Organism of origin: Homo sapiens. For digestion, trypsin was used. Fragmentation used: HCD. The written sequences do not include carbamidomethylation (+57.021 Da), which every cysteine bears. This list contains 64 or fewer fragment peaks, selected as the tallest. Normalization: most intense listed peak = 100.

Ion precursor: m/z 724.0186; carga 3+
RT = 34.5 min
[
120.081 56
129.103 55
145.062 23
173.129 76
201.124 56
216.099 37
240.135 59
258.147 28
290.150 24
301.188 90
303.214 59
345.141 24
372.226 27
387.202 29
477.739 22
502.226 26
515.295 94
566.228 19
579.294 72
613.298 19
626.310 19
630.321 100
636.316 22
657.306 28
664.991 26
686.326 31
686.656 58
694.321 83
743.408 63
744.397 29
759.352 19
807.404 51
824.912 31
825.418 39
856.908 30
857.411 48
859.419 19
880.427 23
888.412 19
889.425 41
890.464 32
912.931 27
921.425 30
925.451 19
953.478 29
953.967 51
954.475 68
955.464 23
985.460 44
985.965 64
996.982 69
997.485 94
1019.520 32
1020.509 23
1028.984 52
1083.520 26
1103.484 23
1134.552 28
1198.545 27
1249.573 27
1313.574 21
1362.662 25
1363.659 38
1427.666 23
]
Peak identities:
ion	m/z
y5-CH4SO	630.321
y4-CH4SO	515.295
y18-CH4SO++ isotope	997.485
y5	694.321
a2	173.129
y4	579.294
y18-CH4SO++	996.982
y7	954.475
y17++ isotope	985.965
y6-CH4SO	743.408
y2	303.214
b3-H2O	240.135
y18+++ isotope	686.656
F immonium	120.081
b2	201.124
y1-H2O	129.103
y18++	1028.984
y6	807.404
y14++ isotope	857.411
y17++	985.460
y14-CH4SO++ isotope	825.418
b13	1363.659
int. SGA	216.099
y8-CH4SO	1019.520
y18+++	686.326
y14-CH4SO++	824.912
y14++	856.908
y15++	921.425
b8	744.397
b3	258.147
y9-CH4SO	1134.552
y15-NH3++	912.931
y10-CH4SO	1249.573
y9	1198.545
y8	1083.520
y11-CH4SO	1362.662
y4++	290.150
int. SGAE	345.141
b10-NH3	955.464
y7++	477.739
y10	1313.574
Best match: ISGAEGTKLDDEFLDM[Oxidation]ERK
Assignment confidence: 0.99
Mods: oxidation on M16
Mass error: +3.7 ppm
Intensity explained: 75%
Bond coverage: 14 of 18
Protein's organism: Homo sapiens
Measured neutral mass: 2169.034 Da